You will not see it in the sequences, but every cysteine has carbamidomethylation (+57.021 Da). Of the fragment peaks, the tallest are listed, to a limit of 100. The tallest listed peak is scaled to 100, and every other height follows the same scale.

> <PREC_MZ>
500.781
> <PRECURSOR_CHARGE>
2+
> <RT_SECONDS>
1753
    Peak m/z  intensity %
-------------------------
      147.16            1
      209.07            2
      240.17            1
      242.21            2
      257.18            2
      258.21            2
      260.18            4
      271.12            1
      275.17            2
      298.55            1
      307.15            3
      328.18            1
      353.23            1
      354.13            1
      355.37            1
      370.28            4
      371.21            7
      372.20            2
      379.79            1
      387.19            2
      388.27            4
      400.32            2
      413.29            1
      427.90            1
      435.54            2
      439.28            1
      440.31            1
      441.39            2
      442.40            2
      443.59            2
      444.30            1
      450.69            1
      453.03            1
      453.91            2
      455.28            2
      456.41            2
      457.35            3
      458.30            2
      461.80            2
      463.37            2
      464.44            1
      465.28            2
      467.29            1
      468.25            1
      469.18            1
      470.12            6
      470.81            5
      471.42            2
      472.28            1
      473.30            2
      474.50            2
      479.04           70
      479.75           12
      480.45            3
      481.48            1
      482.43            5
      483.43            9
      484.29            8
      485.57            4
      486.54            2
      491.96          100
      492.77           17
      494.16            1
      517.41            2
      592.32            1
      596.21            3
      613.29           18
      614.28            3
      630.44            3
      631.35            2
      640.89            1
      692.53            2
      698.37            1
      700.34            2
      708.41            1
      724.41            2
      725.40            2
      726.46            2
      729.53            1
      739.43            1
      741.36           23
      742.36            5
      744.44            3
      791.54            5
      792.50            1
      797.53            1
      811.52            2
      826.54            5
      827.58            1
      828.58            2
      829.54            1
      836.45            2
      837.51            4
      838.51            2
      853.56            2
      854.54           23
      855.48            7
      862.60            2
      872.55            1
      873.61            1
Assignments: y2-H2O at 242.21 | b2 at 257.18 | y2 at 260.18 | y3-H2O at 370.28 | y3 at 388.27 | b4 at 484.29 | precursor-H2O^2 at 491.96 | b5-NH3 at 596.21 | b5 at 613.29 | b5+i at 614.28 | y5 at 630.44 | b6-NH3 at 724.41 | y6-H2O at 726.46 | b6 at 741.36 | b6+i at 742.36 | y6 at 744.44 | b7-NH3 at 837.51 | b7-NH3+i at 838.51 | b7 at 854.54 | b7+i at 855.48
Candidates:
  [+43.0058]-GRNLEQLK (85%)
Chemical formula: C41H73N15O14
Cleavages seen: 6 of 7
Source protein: 5-methyltetrahydropteroyltriglutamate--homocysteine methyltransferase (metE, P80877)
Protein positions: 267-274
Neutral mass: 999.547 Da

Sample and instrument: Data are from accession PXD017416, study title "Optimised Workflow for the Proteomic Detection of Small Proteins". The sample was prepared from Bacillus subtilis subsp. subtilis str. 168. Protease used: trypsin. Fragmentation used: CID. Fragment tolerance: 0.5 m/z.